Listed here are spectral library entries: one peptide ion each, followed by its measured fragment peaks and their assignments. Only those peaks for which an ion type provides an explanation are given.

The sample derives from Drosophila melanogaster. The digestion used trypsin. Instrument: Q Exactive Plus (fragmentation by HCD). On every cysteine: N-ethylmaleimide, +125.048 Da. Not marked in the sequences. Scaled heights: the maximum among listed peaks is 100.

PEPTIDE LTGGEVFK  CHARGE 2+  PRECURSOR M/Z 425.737
72.082	4	immonium V
74.061	4	immonium T
84.081	5	immonium K-NH3
86.097	100	immonium L/I
120.081	2	immonium F
129.103	6	y1-H2O
130.086	3	y1-NH3
147.113	6	y1
187.144	27	a2
197.128	2	b2-H2O
215.139	14	b2
244.093	3	internal GGE
276.171	1	y2-H2O
294.181	9	y2
343.161	3	internal GGEV
345.141	1	internal TGGE
369.196	2	y7++
393.250	3	y3
416.733	2	parent-H2O++
579.314	2	y5
636.335	31	y6
719.374	1	y7-H2O
737.383	21	y7
Conf.: 99%

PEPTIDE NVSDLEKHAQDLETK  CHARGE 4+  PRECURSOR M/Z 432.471
129.103	62	y1-H2O
130.087	36	y1-NH3
147.113	37	y1
186.124	53	a2
248.161	55	y2
359.193	42	y3-H2O
377.204	22	y3
437.902	17	y11+++
476.243	18	y12+++
505.255	100	y13+++
591.288	21	y10-NH3++
599.806	18	y10++
656.348	32	y11++
Conf.: 99%

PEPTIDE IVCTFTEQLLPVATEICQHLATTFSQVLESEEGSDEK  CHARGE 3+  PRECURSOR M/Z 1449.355
441.216	5	b3
535.236	7	y5
664.279	5	y6
880.352	14	y8
901.412	6	b7-H2O
919.424	5	b7
1009.394	6	y9
1029.471	5	b8-H2O
1047.481	14	b8
1122.479	11	y10
1142.553	9	b9-H2O
1160.565	26	b9
1221.542	5	y11
1255.638	5	b10-H2O
1273.648	12	b10
1403.643	4	y24++
1436.639	8	y13
1439.157	9	y25++
1528.213	8	y27-H2O++
1537.219	100	y27++
1583.696	6	y14
1593.763	39	y28++
1650.303	16	y29++
1684.751	5	y15
1705.817	11	y30-NH3++
1714.335	7	y30++
1778.851	8	y31++
1785.801	8	y16
1829.377	15	y32++
1856.840	11	y17
Conf.: 90%

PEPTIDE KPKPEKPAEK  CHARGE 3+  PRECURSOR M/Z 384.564
84.081	100	immonium K-NH3
129.102	59	y1-H2O
130.087	8	y1-NH3
147.113	13	y1
222.626	12	y4++
226.155	17	b2
276.155	3	y2
346.211	4	b6-NH3++
354.724	4	b6++
355.197	4	internal KPE
378.889	43	parent-NH3+++
399.722	7	y7++
444.245	18	y4
503.783	3	y9-NH3++
512.295	32	y9++
580.347	8	b5
798.436	21	y7
Conf.: 99%

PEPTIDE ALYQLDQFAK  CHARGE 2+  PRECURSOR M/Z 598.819
84.045	4	immonium Q-NH3
84.081	5	immonium K-NH3
86.097	48	immonium L/I
101.071	8	immonium Q
120.081	6	immonium F
129.102	10	y1-H2O
130.086	6	y1-NH3
136.076	100	immonium Y
147.113	13	y1
157.134	60	a2
185.129	35	b2
218.150	9	y2
276.134	3	internal QF
292.129	34	internal YQ
348.192	5	b3
357.177	6	internal QLD
365.218	8	y3
405.213	5	internal LYQ
476.250	8	b4
493.279	9	y4
498.245	5	y8-NH3++
506.759	7	y8++
608.304	17	y5
721.388	46	y6
831.436	3	y7-H2O
832.419	18	b7
849.445	19	y7
1012.509	32	y8
Conf.: 99%